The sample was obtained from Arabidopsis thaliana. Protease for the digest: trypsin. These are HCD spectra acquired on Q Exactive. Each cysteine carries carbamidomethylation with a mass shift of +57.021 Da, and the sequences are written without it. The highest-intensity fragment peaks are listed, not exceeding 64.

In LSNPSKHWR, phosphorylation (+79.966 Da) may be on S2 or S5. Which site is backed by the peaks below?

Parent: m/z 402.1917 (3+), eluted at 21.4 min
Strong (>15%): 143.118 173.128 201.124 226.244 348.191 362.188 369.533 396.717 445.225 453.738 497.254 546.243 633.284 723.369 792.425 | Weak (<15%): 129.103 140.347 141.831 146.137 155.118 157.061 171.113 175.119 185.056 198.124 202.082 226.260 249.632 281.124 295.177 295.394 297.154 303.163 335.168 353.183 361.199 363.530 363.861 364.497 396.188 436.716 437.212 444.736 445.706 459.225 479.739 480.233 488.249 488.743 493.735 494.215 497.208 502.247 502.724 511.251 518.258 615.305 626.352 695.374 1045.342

The ions b2 at 201.124, y6^2 at 445.706 and y7^2 at 502.724 fit S5 and not S2. The site turns out to be S5: LSNPS(+79.97)KHWR.

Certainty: 99%
Fragment annotation:
a2 173.128
y1 175.119
b2 201.124
internal SN 202.082
y3^2 249.632
b3-H2O 297.154
y5-H3PO4^2 348.191
y2 361.199
y8^3 364.497
precursor-H3PO4^3 369.533
precursor-H2O^3 396.188
y6-H3PO4^2 396.717
y6^2 445.706
y7-H3PO4^2 453.738
y7-NH3^2 494.215
y8-H3PO4^2 497.254
y7^2 502.724
y8^2 546.243
y4 626.352
y5-H3PO4 695.374
y6-H3PO4 792.425